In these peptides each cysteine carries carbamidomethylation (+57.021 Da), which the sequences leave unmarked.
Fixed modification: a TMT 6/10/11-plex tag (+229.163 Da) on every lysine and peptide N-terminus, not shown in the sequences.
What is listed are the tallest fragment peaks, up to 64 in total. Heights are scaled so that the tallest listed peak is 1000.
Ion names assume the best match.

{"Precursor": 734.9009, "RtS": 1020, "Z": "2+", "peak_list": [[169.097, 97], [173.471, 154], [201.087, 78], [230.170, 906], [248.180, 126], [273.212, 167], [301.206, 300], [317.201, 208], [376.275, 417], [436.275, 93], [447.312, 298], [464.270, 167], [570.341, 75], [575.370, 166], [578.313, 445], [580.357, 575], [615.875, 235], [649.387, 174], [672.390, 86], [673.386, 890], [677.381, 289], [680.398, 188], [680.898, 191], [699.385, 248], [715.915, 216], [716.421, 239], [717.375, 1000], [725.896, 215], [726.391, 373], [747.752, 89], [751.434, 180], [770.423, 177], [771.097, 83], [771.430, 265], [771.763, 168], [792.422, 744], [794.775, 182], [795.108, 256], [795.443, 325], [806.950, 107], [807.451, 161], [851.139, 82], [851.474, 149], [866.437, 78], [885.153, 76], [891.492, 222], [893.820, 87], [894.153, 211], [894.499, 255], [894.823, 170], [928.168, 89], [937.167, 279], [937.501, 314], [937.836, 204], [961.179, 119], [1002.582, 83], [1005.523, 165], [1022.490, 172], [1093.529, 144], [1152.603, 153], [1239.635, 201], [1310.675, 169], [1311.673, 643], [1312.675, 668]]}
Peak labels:
376.275 → y1 +K
447.312 → y2 +A
575.370 → y4 +GA
792.422 → y6 +GC
891.492 → y7 +V
1152.603 → y9 +FN
317.201 → b1 +S
464.270 → b2 +F
578.313 → b3 +N
677.381 → b4 +V
1022.490 → b8
1093.529 → b9 +A
717.375 → b5-NH3
436.275 → a2
649.387 → a4
725.896 → precursor-H2O(2+)
726.391 → precursor-NH3(2+)
230.170 → whole tag
Proposed peptide: SFNVGCGAAK
ID confidence: secure, 99%
Other contenders: none found
Modifications: only the fixed ones; Formula: C58[13C]8H107N15[15N]2O18S; Calculated mass: 1467.7910 Da; Precursor error: -2.5 ppm; Bond coverage: 7 of 9; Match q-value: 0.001; Protein match: SH3b domain-containing protein (CTHT_0004310, G0RZV2); Location: 194-203; Protein's organism: Chaetomium thermophilum; Specificity: one end was not made by the enzyme; Residues whose order the peaks leave open: G5-C6, G7-A8

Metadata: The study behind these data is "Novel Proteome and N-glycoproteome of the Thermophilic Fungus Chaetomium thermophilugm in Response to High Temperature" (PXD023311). Biological source: Thermochaetoides thermophila. Recorded for this sample: strain: CGMCC 3.17990; material: mycelium; medium: CCM medium; time: 3 days growth; temperature: 30, 50 and 55 °C mixed in one TMT set; fraction: 1. The protein sample was treated with trypsin for digestion. Fragmentation: HCD; instrument: Q Exactive Plus.